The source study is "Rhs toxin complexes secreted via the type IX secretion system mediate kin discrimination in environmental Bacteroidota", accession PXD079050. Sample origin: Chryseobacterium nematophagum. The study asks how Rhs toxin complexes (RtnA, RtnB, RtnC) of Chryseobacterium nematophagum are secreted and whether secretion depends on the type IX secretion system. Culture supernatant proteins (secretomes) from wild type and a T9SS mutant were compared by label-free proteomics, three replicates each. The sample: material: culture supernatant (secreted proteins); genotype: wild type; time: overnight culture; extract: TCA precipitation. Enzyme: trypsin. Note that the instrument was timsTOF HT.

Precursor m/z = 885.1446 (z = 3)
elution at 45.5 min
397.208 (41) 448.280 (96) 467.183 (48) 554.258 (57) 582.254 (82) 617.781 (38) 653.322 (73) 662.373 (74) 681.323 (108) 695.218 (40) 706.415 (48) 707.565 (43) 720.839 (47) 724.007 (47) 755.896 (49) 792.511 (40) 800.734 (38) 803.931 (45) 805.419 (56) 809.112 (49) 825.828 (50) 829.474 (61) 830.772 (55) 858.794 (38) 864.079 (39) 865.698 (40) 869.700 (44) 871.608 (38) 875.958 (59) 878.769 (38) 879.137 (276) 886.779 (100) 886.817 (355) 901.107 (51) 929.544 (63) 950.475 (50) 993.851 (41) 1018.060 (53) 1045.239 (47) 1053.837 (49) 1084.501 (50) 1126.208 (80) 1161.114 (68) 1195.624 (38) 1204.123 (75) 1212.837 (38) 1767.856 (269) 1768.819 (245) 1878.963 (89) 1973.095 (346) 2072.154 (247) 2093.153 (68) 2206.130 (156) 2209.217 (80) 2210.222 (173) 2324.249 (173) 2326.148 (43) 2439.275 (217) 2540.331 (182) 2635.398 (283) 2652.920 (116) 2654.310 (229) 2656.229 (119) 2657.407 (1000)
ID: ITDDHVDLSTGTVRPSLALVDISTK
Estimated confidence: 90%
Also possible: none
Formula: C114H193N31O41
Precursor error: +5.6 ppm
Share of listed intensity explained: 36%
Bond coverage: 11 of 24
Source protein: RHS repeat protein (D1632_05405, A0A3M7LE61)
Species: Chryseobacterium nematophagum
Neutral mass: 2652.412 Da
Order taken from the database: L8-S9, T10-A18, V20-D21, I22-K25
Peak identities:
397.208 (41)(unknown) 448.280 (96)(y4) 467.183 (48)(unknown) 554.258 (57)(a5) 582.254 (82)(b5) 617.781 (38)(unknown) 653.322 (73)(a6) 662.373 (74)(y6) 681.323 (108)(b6) 695.218 (40)(unknown) 706.415 (48)(unknown) 707.565 (43)(unknown) 720.839 (47)(unknown) 724.007 (47)(unknown) 755.896 (49)(unknown) 792.511 (40)(unknown) 800.734 (38)(unknown) 803.931 (45)(unknown) 805.419 (56)(unknown) 809.112 (49)(unknown) 825.828 (50)(unknown) 829.474 (61)(y16++) 830.772 (55)(unknown) 858.794 (38)(unknown) 864.079 (39)(unknown) 865.698 (40)(unknown) 869.700 (44)(unknown) 871.608 (38)(unknown) 875.958 (59)(unknown) 878.769 (38)(unknown) 879.137 (276)(parent-H2O+++) 886.779 (100)(unknown) 886.817 (355)(unknown) 901.107 (51)(unknown) 929.544 (63)(y18++) 950.475 (50)(unknown) 993.851 (41)(unknown) 1018.060 (53)(unknown) 1045.239 (47)(unknown) 1053.837 (49)(unknown) 1084.501 (50)(unknown) 1126.208 (80)(unknown) 1161.114 (68)(unknown) 1195.624 (38)(unknown) 1204.123 (75)(unknown) 1212.837 (38)(unknown) 1767.856 (269)(unknown) 1768.819 (245)(unknown) 1878.963 (89)(b18) 1973.095 (346)(y19) 2072.154 (247)(y20) 2093.153 (68)(unknown) 2206.130 (156)(b21) 2209.217 (80)(y21) 2210.222 (173)(y21 isotope) 2324.249 (173)(y22) 2326.148 (43)(unknown) 2439.275 (217)(y23) 2540.331 (182)(y24) 2635.398 (283)(unknown) 2652.920 (116)(unknown) 2654.310 (229)(unknown) 2656.229 (119)(unknown) 2657.407 (1000)(unknown)